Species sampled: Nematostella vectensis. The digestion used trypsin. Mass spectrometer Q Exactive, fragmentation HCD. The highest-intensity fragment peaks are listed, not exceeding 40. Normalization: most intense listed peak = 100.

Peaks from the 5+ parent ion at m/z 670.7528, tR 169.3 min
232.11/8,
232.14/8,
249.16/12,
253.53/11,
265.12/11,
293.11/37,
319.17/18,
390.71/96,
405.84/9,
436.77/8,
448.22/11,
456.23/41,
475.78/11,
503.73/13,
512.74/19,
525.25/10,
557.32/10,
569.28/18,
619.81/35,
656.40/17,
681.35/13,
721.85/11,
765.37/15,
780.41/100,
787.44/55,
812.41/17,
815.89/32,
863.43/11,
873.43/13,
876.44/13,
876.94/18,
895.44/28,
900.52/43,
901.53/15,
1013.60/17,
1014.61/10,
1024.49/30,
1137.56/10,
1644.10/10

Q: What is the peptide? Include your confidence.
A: SLKDLVMLLYETSLLTSGFTLEDPQVHSGR
Posterior probability: 99%
Runners-up: nothing close

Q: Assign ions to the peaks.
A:
232.14	y2
319.17	y3
456.23	y4
780.41	y7
390.71	y7++
895.44	y8
448.22	y8++
1024.49	y9
512.74	y9++
1137.56	y10
569.28	y10++
619.81	y11++
721.85	y13++
765.37	y14++
815.89	y15++
557.32	b5
656.40	b6
787.44	b7
900.52	b8
1013.60	b9
503.73	y9-H2O++
863.43	y16-H2O++
265.12	internal-YE-CO
293.11	internal-YE